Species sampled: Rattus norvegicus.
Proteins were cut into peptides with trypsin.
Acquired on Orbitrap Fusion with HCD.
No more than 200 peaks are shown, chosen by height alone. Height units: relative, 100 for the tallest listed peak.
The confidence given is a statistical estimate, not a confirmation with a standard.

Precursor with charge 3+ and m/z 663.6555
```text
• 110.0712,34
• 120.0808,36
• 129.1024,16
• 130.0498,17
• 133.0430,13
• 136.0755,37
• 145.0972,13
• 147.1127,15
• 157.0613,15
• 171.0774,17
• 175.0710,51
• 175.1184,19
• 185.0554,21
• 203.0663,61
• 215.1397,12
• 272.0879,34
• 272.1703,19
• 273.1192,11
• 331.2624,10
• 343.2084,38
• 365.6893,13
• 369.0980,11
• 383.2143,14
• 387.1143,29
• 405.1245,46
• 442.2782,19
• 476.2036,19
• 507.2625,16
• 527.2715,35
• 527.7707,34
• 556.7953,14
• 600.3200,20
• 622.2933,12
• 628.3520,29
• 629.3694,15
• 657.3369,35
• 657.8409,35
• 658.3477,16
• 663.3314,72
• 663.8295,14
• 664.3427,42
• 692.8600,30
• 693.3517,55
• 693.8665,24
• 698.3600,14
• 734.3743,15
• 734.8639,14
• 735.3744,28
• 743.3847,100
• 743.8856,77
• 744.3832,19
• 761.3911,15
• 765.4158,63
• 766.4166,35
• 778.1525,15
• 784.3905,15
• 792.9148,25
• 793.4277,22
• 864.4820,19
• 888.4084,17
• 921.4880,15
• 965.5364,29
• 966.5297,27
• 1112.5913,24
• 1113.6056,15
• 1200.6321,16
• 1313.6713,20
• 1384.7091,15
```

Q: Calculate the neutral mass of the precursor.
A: First m/z − 1.00728, then × 3: 1987.945 Da.

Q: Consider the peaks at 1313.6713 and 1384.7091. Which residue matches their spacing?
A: The difference is 71.0378, which corresponds to alanine (A), residue mass 71.0371.

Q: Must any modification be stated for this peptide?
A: The answer is no.

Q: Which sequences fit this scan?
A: DSSDVTANSFTVHWVAPR [near certain, 99%]

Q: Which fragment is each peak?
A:
m/z 110.0712: Imm-H
m/z 120.0808: Imm-F
m/z 175.0710: a2
m/z 175.1184: y1
m/z 185.0554: b2-H2O
m/z 203.0663: b2
m/z 272.0879: b3-H2O
m/z 272.1703: y2
m/z 273.1192: int(ANS)
m/z 343.2084: y3
m/z 383.2143: y6++
m/z 387.1143: b4-H2O
m/z 405.1245: b4
m/z 442.2782: y4
m/z 556.7953: y9++
m/z 600.3200: y10++
m/z 628.3520: y5
m/z 657.3369: y11++
m/z 657.8409: y11++ iso1
m/z 658.3477: y11++ iso2
m/z 692.8600: y12++
m/z 734.3743: y13-H2O++
m/z 734.8639: y13-NH3++
m/z 743.3847: y13++
m/z 743.8856: y13++ iso1
m/z 744.3832: y13++ iso2
m/z 765.4158: y6
m/z 766.4166: y6 iso1
m/z 784.3905: y14-NH3++
m/z 792.9148: y14++
m/z 864.4820: y7
m/z 965.5364: y8
m/z 1112.5913: y9
m/z 1313.6713: y11
m/z 1384.7091: y12

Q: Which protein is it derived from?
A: Fibronectin (Fn1, P04937), residues 1455 to 1472.

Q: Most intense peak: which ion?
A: m/z: 743.3847 | Ion: y13++ | Description: the last 13 residues (TANSFTVHWVAPR), charge 2+

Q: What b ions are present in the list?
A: b2 and b4.